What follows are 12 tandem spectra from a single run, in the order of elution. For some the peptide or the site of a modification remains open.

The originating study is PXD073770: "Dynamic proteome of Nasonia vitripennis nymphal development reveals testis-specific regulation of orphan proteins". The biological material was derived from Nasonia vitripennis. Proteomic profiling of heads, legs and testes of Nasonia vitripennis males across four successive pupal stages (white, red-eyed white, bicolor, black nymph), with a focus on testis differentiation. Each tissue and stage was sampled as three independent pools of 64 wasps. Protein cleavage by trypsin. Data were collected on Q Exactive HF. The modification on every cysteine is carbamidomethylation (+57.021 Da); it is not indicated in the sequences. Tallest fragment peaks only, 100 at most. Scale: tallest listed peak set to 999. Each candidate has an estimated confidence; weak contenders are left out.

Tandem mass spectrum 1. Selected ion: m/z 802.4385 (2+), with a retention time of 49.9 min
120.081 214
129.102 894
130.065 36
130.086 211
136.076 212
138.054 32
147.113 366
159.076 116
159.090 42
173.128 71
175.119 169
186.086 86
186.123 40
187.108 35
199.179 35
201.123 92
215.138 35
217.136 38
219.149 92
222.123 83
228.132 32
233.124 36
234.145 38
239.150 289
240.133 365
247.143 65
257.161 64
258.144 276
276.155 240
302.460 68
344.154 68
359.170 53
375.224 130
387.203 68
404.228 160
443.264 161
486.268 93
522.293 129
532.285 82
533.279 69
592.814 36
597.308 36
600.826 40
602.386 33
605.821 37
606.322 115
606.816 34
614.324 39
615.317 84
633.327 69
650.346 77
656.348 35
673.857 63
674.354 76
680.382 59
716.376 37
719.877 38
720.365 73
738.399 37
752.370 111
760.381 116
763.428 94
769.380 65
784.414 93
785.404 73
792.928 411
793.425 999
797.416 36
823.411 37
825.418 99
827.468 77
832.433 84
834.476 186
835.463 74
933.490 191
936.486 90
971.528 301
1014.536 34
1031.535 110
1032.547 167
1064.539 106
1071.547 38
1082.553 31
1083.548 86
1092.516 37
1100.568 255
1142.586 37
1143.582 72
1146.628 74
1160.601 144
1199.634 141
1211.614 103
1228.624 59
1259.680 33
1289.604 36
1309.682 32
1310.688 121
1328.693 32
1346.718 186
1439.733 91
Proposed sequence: QKFVEHALQFVEK as its M+1 isotope, 0.99
Cleavages seen: 11 of 12; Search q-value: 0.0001; Protein: Chitinase (A0A7M7QHC3); Location: 1081-1093
Interpreted peaks:
120.081,imm F
129.102,y1-H2O+
130.086,y1-NH3+
147.113,y1+
219.149,internal FV-CO
239.150,b2-H2O+
240.133,b2-NH3+
247.143,internal FV
257.161,b2+
258.144,y2-H2O+
276.155,y2+
375.224,y3+
387.203,b3-NH3+
404.228,b3+
486.268,y8++
522.293,y4+
532.285,b9-H2O++
605.821,b10-H2O++
606.322,b10-NH3++
614.324,b5-H2O+
615.317,b5-NH3+
633.327,y5-NH3+
650.346,y5+
673.857,y11++
674.354,y11++ iso1
719.877,b12-H2O++
720.365,b12-NH3++
752.370,b6-NH3+
763.428,y6+
792.928,parent-H2O++
793.425,parent-NH3++
823.411,b7-NH3+
834.476,y7+
936.486,b8-NH3+
971.528,y8+
1064.539,b9-NH3+
1082.553,y9-H2O+
1083.548,y9-NH3+
1100.568,y9+
1199.634,y10+
1211.614,b10-NH3+
1310.688,b11-NH3+
1328.693,y11-H2O+
1346.718,y11+
1439.733,b12-NH3+

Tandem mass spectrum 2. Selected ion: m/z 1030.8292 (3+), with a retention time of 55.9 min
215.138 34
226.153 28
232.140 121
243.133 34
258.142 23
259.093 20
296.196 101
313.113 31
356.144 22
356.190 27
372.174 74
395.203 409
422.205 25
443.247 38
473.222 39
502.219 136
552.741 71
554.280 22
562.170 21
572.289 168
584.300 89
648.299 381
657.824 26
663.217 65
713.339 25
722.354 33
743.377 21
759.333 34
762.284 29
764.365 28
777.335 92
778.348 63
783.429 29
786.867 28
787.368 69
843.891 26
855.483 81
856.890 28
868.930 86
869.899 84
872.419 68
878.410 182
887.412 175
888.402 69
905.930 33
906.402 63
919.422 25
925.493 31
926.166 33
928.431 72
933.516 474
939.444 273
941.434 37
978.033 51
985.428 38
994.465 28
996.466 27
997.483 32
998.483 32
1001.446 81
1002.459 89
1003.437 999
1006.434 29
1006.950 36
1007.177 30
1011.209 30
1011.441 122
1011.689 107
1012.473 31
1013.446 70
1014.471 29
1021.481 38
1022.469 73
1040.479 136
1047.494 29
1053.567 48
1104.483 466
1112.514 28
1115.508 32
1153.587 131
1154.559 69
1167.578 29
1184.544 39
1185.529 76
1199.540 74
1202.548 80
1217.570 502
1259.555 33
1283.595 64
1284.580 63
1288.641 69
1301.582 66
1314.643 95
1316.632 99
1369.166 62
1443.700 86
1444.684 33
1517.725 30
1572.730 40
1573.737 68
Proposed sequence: VTLEEPKQQNFEENSVLTPEEPEM(ox)QK as its M+1 isotope, 0.99
Cleavages seen: 16 of 25; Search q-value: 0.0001; Protein: PPM-type phosphatase domain-containing protein (A0A7M7G8C3); Location: 1265-1290
Interpreted peaks:
215.138,internal TL
226.153,internal PK
243.133,internal LE
258.142,y2-NH3+
259.093,internal EE
296.196,b3-H2O+
356.144,internal EEP
372.174,internal LEE
422.205,y3+
443.247,b4+
473.222,internal TLEE
502.219,y8++
552.741,y9++
554.280,b5-H2O+
572.289,b5+
584.300,b10++
648.299,y5+
657.824,b11++
713.339,b12-H2O++
722.354,b12++
743.377,internal PKQQNF
759.333,y6-H2O+
777.335,y6+
778.348,b13-NH3++
786.867,b13++
787.368,b13++ iso1
843.891,b14++
878.410,b15-H2O++
887.412,b15++
888.402,y15++
925.493,b8+
928.431,b16-NH3++
985.428,y8-H2O+
1003.437,y8+
1040.479,y9-CH4SO+
1053.567,b9+
1104.483,y9+
1167.578,b10+
1199.540,y10-H2O+
1202.548,y20-NH3++
1217.570,y10+
1314.643,b11+
1316.632,y11+
1443.700,b12+
1517.725,y13+
1572.730,b13+
1573.737,b13+ iso1

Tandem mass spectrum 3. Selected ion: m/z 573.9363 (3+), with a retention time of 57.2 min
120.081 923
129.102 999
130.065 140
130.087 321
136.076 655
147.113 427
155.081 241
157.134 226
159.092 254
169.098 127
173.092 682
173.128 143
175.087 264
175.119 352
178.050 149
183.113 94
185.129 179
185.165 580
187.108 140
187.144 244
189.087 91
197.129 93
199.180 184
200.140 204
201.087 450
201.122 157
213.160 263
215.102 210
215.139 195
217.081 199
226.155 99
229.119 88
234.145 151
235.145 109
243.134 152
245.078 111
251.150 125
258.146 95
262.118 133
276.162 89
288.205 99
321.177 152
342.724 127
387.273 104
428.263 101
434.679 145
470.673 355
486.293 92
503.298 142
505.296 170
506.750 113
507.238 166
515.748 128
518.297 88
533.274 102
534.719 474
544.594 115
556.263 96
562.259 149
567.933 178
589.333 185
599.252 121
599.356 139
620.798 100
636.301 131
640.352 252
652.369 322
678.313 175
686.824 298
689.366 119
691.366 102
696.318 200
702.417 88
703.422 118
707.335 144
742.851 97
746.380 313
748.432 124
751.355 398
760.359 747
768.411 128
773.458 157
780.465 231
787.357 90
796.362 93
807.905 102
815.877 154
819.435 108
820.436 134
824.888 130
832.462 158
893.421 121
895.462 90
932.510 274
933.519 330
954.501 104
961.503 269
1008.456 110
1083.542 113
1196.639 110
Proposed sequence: AEFNVEPDKFALSSK and a calcium ion in place of two protons (+37.947 Da), position not fixed by the fragments, 0.90
Protein: Apolipophorins (100120378, A0A7M7G5E8); Location: 1248-1262
Interpreted peaks:
120.081,imm F
129.102,y1-H2O+
130.087,y1-NH3+
147.113,y1+
173.092,a2+
201.087,b2+
234.145,y2+
321.177,y3+
505.296,y5+
507.238,y9-NH3++
515.748,y9++
534.719,b9++
567.933,parent-H2O+++
599.252,b10-H2O++
620.798,y11-H2O++
652.369,y6+
678.313,y12-NH3++
686.824,y12++
751.355,y13-H2O++
760.359,y13++
780.465,y7+
787.357,b7+
815.877,y14-H2O++
824.888,y14++

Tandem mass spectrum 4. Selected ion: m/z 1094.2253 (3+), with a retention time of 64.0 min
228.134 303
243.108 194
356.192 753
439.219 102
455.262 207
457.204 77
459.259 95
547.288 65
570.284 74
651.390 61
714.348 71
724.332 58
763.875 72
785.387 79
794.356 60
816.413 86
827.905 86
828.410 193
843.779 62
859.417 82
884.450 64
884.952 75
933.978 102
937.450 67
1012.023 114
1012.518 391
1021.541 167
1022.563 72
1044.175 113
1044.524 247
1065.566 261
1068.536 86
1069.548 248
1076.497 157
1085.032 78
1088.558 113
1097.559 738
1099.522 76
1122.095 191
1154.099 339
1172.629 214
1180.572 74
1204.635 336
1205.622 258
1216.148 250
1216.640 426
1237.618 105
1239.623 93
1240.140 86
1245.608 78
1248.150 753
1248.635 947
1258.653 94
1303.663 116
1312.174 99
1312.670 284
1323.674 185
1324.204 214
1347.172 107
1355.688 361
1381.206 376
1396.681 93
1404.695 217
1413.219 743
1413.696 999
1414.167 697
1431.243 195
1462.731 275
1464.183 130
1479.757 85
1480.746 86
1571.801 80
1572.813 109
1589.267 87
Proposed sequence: INQVDSQSTLGNGVVIQVSGELSNAGHPM(ox)RR as its M+1 isotope, 0.95
Cleavages seen: 15 of 30; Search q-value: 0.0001
Interpreted peaks:
228.134,b2+
243.108,internal NQ
356.192,b3+
455.262,b4+
457.204,internal NQVD
570.284,b5+
714.348,y13++
763.875,y14++
785.387,b7+
827.905,y15++
828.410,y15++ iso1
884.450,y16++
884.952,y16++ iso1
933.978,y17++
937.450,y8-NH3+
1012.023,y19++
1012.518,y19++ iso1
1065.566,y21-CH4SO++
1068.536,b10-H2O+
1069.548,b10-H2O+ iso1
1088.558,y21-H2O++
1097.559,y21++
1122.095,y22-CH4SO++
1154.099,y22++
1172.629,y23-CH4SO++
1204.635,y23++
1216.148,y24-CH4SO++
1216.640,y24-CH4SO++ iso1
1239.623,y24-NH3++
1248.150,y24++
1303.663,y25-NH3++
1312.174,y25++
1312.670,y25++ iso1
1347.172,y26-NH3++
1355.688,y26++
1381.206,y27-CH4SO++
1396.681,b14-NH3+
1404.695,y27-NH3++
1413.219,y27++
1413.696,b14+
1462.731,y28++

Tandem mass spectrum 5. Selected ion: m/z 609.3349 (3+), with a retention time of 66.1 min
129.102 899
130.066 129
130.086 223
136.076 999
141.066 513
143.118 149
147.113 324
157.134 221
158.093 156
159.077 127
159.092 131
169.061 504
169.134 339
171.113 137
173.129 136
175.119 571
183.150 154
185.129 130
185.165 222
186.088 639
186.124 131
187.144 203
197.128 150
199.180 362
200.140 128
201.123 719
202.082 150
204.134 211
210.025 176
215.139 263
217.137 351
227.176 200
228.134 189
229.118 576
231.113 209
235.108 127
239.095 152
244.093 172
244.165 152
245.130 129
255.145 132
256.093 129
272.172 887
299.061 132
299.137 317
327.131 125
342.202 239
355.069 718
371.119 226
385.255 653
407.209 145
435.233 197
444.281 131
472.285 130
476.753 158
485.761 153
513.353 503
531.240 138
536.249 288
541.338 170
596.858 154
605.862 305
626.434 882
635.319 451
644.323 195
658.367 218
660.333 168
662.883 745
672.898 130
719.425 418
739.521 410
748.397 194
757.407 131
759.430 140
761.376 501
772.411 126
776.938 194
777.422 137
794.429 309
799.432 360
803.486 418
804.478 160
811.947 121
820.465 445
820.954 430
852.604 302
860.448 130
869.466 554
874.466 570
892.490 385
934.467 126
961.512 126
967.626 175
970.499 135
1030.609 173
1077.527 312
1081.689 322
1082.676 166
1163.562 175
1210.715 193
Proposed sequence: ANSDLNENDLILKIPR as its M+1 isotope, 0.99
Cleavages seen: 14 of 15; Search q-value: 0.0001; Protein: protein-histidine N-methyltransferase (A0A7M7IUH5); Location: 110-125
Interpreted peaks:
158.093,a2+
169.061,b2-NH3+
175.119,y1+
186.088,b2+
255.145,y2-NH3+
256.093,b3-NH3+
272.172,y2+
342.202,internal DLI
371.119,b4-NH3+
385.255,y3+
513.353,y4+
541.338,y9++
596.858,y10-H2O++
605.862,y10++
626.434,y5+
662.883,y11++
719.425,y12++
739.521,y6+
776.938,y13++
811.947,y14-NH3++
852.604,y7+
967.626,y8+
1210.715,y10+

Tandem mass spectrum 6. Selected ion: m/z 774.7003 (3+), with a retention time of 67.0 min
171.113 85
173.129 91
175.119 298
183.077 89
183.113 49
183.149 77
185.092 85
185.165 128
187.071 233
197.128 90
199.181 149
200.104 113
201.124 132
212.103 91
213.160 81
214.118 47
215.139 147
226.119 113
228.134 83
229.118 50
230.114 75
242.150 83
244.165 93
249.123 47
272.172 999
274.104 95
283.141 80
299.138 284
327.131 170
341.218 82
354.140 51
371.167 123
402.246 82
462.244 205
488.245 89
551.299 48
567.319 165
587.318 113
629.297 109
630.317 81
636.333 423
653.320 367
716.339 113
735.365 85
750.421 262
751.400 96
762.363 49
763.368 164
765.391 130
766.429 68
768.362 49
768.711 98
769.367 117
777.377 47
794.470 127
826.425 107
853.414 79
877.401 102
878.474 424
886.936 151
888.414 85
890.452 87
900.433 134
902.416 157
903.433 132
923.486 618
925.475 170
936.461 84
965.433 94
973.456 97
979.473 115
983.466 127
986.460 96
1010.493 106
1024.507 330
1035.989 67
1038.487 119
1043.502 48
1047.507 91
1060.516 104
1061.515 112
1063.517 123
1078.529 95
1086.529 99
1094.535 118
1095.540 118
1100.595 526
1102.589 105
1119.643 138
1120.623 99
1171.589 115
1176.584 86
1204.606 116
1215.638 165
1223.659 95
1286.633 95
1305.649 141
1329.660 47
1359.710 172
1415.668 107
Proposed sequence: GESPTSFTVEDFTPSYVDSKK as its M+1 isotope, 0.80
Interpreted peaks:
187.071,b2+
274.104,b3+
462.244,y8++
768.362,parent-H2O+++
826.425,y7+
888.414,b9-H2O+
923.486,y8+
1024.507,y18++
1171.589,y10+
1286.633,y11+
1415.668,y12+

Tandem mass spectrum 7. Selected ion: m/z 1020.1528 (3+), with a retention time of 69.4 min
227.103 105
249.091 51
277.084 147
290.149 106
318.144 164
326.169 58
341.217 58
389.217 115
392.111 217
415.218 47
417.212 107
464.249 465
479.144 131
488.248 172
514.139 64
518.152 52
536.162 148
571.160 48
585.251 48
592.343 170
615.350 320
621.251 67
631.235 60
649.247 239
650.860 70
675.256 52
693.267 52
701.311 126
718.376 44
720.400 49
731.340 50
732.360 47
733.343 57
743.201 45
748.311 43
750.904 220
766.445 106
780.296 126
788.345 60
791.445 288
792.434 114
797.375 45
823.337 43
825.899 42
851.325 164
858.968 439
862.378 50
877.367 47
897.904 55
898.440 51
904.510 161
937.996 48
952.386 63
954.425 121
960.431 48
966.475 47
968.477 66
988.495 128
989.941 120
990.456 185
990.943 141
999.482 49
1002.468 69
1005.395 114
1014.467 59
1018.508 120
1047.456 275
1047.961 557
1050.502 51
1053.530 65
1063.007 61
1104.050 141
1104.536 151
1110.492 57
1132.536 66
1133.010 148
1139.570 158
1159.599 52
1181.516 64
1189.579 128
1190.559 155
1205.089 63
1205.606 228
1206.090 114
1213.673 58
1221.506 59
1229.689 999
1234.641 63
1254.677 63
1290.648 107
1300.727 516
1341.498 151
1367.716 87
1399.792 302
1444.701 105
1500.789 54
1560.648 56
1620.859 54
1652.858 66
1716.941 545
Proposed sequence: M(ox)EDSGIMATACGTPGYVAPEVLAQKPYGK as its M+1 isotope, 0.99
Cleavages seen: 18 of 28; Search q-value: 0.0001
Interpreted peaks:
227.103,internal PE
249.091,a2+
277.084,b2+
318.144,internal PGY
326.169,internal PEV
389.217,internal KPY
392.111,b3+
417.212,internal IMAT
464.249,y4+
479.144,b4+
488.248,internal PGYVA
518.152,b5-H2O+
536.162,b5+
585.251,b6-CH4SO+
592.343,y5+
615.350,y11++
621.251,a6+
631.235,b6-H2O+
649.247,b6+
650.860,y12++
720.400,y6+
780.296,b7+
791.445,y7+
851.325,b8+
858.968,y16++
904.510,y8+
937.996,y18++
952.386,b9+
1005.395,b10-H2O+
1053.530,y20++
1104.050,y21++
1139.570,y22++
1205.089,y23++
1229.689,y11+
1300.727,y12+
1341.498,b13+
1399.792,y13+
1716.941,y16+

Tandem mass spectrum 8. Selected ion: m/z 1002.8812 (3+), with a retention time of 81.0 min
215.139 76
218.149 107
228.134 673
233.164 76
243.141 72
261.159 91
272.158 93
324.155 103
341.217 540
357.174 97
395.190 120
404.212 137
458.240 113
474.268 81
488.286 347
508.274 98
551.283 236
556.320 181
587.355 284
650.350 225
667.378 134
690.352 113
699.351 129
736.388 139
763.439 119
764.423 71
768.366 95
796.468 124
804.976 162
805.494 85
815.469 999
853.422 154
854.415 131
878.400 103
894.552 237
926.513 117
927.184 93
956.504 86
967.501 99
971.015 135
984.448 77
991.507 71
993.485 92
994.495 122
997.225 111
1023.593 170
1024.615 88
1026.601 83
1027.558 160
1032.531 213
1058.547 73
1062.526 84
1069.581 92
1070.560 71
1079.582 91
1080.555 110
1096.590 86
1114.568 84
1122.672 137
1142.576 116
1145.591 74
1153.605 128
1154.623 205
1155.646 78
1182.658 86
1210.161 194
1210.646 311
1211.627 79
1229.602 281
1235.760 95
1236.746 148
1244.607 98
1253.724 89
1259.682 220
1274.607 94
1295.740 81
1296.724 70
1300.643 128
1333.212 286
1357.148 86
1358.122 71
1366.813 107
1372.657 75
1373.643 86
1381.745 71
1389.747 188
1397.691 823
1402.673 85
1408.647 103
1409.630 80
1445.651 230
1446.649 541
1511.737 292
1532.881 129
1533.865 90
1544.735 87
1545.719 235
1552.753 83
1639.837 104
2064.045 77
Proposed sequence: NILFVINKPDVLKNPASDTYIVFGEAK as its M+1 isotope, 0.99
Cleavages seen: 20 of 26; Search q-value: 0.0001; Protein: NAC-A/B domain-containing protein (100114855, A0A7M7G9L8); Location: 96-122
Interpreted peaks:
218.149,y2+
228.134,b2+
233.164,internal LF-CO
261.159,internal LF
341.217,b3+
404.212,y4+
474.268,internal FVIN
488.286,b4+
551.283,y5+
587.355,b5+
650.350,y6+
667.378,internal PDVLKN
690.352,y13-H2O++
699.351,y13++
763.439,y7+
796.468,b7-H2O+
804.976,b14++
1027.558,y9+
1032.531,y19++
1096.590,y20++
1142.576,y10+
1153.605,y21++
1210.161,y22++
1229.602,y11+
1253.724,b11+
1259.682,y23++
1300.643,y12+
1333.212,y24++
1366.813,b12+
1389.747,y25++
1397.691,y13+
1511.737,y14+
1639.837,y15+
2064.045,y19+

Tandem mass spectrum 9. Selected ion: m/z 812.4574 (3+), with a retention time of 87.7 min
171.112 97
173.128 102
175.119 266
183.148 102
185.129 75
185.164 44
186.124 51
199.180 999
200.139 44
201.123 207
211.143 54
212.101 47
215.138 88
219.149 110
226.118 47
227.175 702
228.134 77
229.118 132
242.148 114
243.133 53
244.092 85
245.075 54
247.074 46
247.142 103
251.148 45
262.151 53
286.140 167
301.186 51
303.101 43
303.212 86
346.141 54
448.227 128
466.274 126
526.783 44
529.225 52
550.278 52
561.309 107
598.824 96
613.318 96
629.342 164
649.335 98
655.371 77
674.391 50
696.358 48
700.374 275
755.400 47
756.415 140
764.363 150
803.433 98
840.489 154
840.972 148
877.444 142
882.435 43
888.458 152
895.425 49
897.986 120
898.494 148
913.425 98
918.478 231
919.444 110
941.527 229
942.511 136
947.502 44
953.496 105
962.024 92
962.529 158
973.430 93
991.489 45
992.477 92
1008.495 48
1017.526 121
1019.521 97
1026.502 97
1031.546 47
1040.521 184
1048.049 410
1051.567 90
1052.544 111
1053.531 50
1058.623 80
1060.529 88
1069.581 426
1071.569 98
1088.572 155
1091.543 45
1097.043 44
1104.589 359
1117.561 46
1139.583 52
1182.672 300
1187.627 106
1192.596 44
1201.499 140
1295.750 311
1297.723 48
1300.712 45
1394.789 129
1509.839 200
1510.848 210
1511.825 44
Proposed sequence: LLLGDQDGIDVLLQQLAYYKR as its M+1 isotope, 0.99
Cleavages seen: 17 of 20; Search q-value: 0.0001; Protein: Beta-catenin-like protein 1 (A0A7M7LM29); Location: 312-332
Interpreted peaks:
171.112,internal LG
175.119,y1+
185.129,internal LA
199.180,a2+
201.123,internal ID-CO
227.175,b2+
229.118,internal ID
242.148,internal LQ
244.092,internal DQ
286.140,internal LGD
303.212,y2+
466.274,y3+
526.783,y8-NH3++
629.342,y4+
700.374,y5+
755.400,b7+
840.489,y14++
897.986,y15++
898.494,y15++ iso1
941.527,y7+
953.496,y16-NH3++
962.024,y16++
962.529,y16++ iso1
1019.521,y17++
1040.521,b10+
1048.049,y18++
1052.544,y8-NH3+
1069.581,y8+
1104.589,y19++
1139.583,b11+
1182.672,y9+
1295.750,y10+
1394.789,y11+
1509.839,y12+
1510.848,y12+ iso1

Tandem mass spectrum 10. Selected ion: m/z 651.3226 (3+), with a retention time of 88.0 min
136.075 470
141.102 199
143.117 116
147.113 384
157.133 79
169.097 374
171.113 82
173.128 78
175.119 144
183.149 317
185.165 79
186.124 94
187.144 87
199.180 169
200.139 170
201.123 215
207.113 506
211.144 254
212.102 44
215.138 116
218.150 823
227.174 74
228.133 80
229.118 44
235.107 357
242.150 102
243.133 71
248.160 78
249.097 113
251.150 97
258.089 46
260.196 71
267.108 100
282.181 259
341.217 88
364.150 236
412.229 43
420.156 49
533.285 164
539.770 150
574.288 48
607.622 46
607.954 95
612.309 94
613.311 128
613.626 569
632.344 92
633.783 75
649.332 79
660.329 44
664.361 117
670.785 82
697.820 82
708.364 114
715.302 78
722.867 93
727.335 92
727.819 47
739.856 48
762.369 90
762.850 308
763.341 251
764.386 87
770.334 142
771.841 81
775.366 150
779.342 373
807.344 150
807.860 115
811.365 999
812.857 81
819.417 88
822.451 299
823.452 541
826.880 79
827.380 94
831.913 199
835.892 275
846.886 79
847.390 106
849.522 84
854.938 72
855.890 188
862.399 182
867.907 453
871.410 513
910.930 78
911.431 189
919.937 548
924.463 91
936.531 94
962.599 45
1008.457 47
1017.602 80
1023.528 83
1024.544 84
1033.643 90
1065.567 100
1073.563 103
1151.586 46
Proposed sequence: LPAIYEIYPNLFFDAK, carrying a calcium ion in place of two protons (+37.947 Da) at an undetermined site, 0.35
Interpreted peaks:
136.075,imm Y
147.113,y1+
183.149,a2+
200.139,y2-H2O+
201.123,y2-NH3+
211.144,b2+
218.150,y2+
282.181,b3+
613.626,y15+++
697.820,y11++
779.342,y12++
826.880,y13-H2O++
827.380,y13-NH3++
835.892,y13++
862.399,y14-H2O++
871.410,y14++
910.930,y15-H2O++
911.431,y15-NH3++
919.937,y15++

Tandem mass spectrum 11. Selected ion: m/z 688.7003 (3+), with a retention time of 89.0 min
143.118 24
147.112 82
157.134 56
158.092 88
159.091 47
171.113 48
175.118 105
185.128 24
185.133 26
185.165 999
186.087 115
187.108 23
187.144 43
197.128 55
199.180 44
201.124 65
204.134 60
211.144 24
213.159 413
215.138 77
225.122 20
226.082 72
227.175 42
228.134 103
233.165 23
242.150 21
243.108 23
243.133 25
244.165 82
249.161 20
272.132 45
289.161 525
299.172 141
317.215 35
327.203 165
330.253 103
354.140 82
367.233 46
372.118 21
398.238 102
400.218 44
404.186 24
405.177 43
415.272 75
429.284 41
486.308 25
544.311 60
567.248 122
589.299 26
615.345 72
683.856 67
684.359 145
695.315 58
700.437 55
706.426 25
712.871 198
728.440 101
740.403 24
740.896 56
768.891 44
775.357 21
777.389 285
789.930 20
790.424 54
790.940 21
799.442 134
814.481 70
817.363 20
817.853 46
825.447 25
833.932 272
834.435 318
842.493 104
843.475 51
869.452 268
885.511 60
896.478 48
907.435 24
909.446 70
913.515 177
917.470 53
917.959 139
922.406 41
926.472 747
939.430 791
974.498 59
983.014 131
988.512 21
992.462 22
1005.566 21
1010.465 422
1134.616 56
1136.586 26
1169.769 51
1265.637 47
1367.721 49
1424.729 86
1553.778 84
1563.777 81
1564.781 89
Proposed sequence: ENQIVLTMEDAINKFIGK as its M+1 isotope, 0.85
Cleavages seen: 10 of 17; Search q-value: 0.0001; Protein: SUI1 domain-containing protein (100119522, A0A7M7LUL9); Location: 449-466
Interpreted peaks:
147.112,y1+
187.108,y2-NH3+
204.134,y2+
226.082,b2-H2O+
317.215,y3+
354.140,b3-H2O+
683.856,y12++
684.359,y12++ iso1
706.426,y6+
740.403,y13++
789.930,y14++
1005.566,y9+
1134.616,y10+
1265.637,y11+

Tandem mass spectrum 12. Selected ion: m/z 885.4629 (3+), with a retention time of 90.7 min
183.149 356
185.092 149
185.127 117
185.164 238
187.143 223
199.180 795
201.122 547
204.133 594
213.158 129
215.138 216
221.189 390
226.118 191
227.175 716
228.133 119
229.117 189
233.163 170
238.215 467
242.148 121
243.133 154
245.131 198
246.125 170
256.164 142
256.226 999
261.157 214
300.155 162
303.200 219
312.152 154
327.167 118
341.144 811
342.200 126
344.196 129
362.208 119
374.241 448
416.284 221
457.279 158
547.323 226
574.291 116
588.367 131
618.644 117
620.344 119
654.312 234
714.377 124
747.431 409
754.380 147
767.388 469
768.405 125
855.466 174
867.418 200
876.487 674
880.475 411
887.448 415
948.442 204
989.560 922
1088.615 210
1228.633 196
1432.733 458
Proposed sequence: IIFLTYEPQDPSCVLETVMLVGK as its M+2 isotope, 0.95
Cleavages seen: 12 of 22; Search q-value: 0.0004
Interpreted peaks:
199.180,a2+
204.133,y2+
227.175,b2+
303.200,y3+
341.144,internal PQD
342.200,internal VLE
344.196,internal VML
362.208,internal FLT
374.241,b3+
416.284,y4+
547.323,y5+
588.367,b5+
747.431,y7+
876.487,y8+
880.475,b7+
989.560,y9+
1432.733,y13+